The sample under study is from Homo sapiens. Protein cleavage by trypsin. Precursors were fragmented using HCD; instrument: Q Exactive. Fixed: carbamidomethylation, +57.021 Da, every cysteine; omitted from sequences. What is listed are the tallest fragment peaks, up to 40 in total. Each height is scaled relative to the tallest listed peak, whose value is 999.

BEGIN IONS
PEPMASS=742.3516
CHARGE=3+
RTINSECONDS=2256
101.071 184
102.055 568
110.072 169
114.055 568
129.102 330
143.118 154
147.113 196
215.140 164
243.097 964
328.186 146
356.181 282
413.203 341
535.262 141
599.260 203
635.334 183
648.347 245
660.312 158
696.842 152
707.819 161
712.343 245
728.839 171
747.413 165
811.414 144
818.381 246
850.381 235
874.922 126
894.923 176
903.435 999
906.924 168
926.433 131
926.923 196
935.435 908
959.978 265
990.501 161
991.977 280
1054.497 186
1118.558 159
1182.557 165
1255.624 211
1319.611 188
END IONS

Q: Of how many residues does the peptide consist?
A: Length: 18 residues.

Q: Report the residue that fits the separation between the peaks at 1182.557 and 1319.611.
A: Peak-to-peak difference 137.054; matches histidine (H), residue mass 137.059.

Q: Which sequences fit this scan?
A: (ac)-AELGLNEHHQNEVINYM(ox)R
Conf.: high, 99%

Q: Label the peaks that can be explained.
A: y15-64^2 = 903.435, b2 = 243.097, y15^2 = 935.435, imm E = 102.055, b1 = 114.055, b4 = 413.203, b3 = 356.181, y16^2 = 991.977, y16-64^2 = 959.978, y13-64^2 = 818.381, y5 = 712.343, y5-64 = 648.347, y13^2 = 850.381, y10-64 = 1255.624, y4 = 599.260, y15-17^2 = 926.923, y10 = 1319.611, y8 = 1054.497, imm Q = 101.071, y11^2 = 728.839, imm H = 110.072, y14^2 = 906.924, y6-64 = 747.413, y9 = 1182.557, y8-64 = 990.501, b12^2 = 707.819, y9-64 = 1118.558, y10^2 = 660.312, y11-64^2 = 696.842, a3 = 328.186, y6 = 811.414, y4-64 = 535.262, y15-18^2 = 926.433, y14-64^2 = 874.922

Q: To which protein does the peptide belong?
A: Leucine zipper transcription factor-like protein 1 (LZTFL1, Q9NQ48), residues 2 to 19.

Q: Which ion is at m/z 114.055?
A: m/z 114.055 is due to b1, that is, the first residue (A), charge 1+.

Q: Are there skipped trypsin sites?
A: Missed cleavages: none.